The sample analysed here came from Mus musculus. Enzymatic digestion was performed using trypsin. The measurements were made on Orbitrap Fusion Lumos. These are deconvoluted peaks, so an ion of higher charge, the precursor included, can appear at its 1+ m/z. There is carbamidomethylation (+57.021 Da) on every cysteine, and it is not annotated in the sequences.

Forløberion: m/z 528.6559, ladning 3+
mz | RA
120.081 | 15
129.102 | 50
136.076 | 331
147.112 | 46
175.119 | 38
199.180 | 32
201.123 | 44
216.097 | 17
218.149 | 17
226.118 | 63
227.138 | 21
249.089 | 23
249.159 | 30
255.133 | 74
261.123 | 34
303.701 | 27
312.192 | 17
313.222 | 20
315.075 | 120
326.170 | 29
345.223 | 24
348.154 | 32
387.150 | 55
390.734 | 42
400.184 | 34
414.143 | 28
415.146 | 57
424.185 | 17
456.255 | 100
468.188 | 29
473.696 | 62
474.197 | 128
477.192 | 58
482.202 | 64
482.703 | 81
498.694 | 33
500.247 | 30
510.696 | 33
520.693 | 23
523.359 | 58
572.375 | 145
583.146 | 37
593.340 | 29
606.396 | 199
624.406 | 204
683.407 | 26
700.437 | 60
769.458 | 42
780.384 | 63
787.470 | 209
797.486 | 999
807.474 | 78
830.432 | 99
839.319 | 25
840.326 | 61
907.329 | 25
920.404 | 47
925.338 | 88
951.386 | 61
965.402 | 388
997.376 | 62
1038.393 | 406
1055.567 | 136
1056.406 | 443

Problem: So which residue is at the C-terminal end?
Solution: Lysine (K)

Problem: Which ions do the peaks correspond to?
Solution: 147.112 (y1), 218.149 (y2), 572.375 (y6), 700.437 (y7), 797.486 (y8), 313.222 (b3), 523.359 (b5), 624.406 (b6), 787.470 (b7), 129.102 (y1-H2O), 201.123 (y2-NH3), 683.407 (y7-NH3), 390.734 (y8-NH3 2+), 606.396 (b6-H2O), 303.701 (b6-H2O 2+), 769.458 (b7-H2O), 226.118 (internal-PQ), 261.123 (internal-YP), 312.192 (internal-PIT), 136.076 (imm(Y))

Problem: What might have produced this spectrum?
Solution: KLAPITYPQGLALAK - high

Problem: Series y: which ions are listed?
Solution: y1, y2, y6, y7 and y8.

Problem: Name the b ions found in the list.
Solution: b3, b5, b6 and b7.